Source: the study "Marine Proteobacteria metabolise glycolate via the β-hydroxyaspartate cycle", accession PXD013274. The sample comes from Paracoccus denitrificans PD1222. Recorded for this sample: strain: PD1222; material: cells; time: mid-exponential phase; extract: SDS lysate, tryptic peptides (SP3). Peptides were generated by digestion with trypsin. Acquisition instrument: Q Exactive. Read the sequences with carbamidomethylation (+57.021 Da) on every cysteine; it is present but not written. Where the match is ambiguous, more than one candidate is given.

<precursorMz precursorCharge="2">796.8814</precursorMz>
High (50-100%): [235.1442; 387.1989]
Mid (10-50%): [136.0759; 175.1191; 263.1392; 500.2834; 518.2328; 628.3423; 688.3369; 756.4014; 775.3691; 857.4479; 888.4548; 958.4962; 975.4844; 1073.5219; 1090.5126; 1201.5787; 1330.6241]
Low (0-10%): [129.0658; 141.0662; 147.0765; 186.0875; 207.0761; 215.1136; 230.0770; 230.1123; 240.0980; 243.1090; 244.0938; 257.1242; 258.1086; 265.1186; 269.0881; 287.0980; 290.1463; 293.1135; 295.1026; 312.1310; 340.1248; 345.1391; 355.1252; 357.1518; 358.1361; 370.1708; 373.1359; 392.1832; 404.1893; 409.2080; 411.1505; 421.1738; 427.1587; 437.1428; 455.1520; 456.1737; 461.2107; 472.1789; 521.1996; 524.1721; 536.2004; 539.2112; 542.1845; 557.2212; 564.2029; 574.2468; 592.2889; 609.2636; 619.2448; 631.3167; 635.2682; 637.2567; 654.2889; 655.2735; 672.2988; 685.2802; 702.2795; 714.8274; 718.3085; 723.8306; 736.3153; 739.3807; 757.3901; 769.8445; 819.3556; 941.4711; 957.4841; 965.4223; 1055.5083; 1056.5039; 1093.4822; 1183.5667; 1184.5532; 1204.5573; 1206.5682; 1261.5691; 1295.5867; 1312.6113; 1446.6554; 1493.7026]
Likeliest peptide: VYEQDTTQQIPDR (near certain)
Mods: none | Formula: C67H105N19O26 | Calculated monoisotopic mass: 1591.7478 Da | Matched intensity: 63% | Organism: Paracoccus denitrificans
Peak annotations: 136.0759 imm. Y; 175.1191 y1; 230.1123 internal TQ; 235.1442 a2; 240.0980 internal EQ-H2O; 244.0938 internal QD; 257.1242 internal QQ; 258.1086 internal EQ; 263.1392 b2; 265.1186 internal YE-CO; 290.1463 y2; 293.1135 internal YE; 345.1391 internal QDT; 355.1252 internal EQD-H2O; 370.1708 y3-NH3; 373.1359 internal EQD; 387.1989 y3; 392.1832 b3; 421.1738 internal YEQ; 500.2834 y4; 536.2004 internal YEQD; 592.2889 y10-H2O²⁺; 628.3423 y5; 635.2682 b5; 718.3085 b6-H2O; 736.3153 b6; 739.3807 y6-NH3; 756.4014 y6; 819.3556 b7-H2O; 857.4479 y7; 941.4711 y8-NH3; 958.4962 y8; 965.4223 b8; 1055.5083 y9-H2O; 1056.5039 y9-NH3; 1073.5219 y9; 1093.4822 b9; 1183.5667 y10-H2O; 1184.5532 y10-NH3; 1201.5787 y10; 1206.5682 b10; 1312.6113 y11-H2O; 1330.6241 y11